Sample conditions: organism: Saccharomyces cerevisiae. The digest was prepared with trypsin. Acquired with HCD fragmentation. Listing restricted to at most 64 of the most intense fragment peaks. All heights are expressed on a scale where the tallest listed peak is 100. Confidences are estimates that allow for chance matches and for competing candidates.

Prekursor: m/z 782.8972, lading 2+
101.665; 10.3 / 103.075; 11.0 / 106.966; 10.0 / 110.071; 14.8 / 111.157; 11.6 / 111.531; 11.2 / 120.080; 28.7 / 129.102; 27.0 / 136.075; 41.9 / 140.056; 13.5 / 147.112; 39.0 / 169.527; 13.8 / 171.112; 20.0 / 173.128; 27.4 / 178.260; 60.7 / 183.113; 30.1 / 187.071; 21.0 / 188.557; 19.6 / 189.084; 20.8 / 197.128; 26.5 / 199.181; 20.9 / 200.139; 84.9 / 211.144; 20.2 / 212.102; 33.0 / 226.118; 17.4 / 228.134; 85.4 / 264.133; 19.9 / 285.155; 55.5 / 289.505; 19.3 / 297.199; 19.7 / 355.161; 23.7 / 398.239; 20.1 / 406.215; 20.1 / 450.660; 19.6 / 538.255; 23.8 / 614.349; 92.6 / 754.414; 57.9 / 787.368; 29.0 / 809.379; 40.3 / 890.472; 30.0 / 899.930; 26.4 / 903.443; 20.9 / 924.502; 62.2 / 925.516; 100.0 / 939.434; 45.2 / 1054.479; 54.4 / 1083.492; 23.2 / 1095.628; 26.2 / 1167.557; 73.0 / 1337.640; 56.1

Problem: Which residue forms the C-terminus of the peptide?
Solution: The residue is lysine (K).

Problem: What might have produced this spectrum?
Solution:
1. NLGLLDSNVTDFEK (0.99)

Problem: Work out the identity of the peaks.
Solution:
120.080: imm. F
129.102: y1-H2O
147.112: y1
200.139: a2
228.134: b2
285.155: b3
398.239: b4
538.255: y4
939.434: y8
1054.479: y9
1167.557: y10
1337.640: y12

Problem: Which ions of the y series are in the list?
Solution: y1, y4, y8, y9, y10 and y12.

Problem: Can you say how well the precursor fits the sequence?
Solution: A theoretical m/z of 782.8963 puts the error at +1.1 ppm.

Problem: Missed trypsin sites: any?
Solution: Count: 0.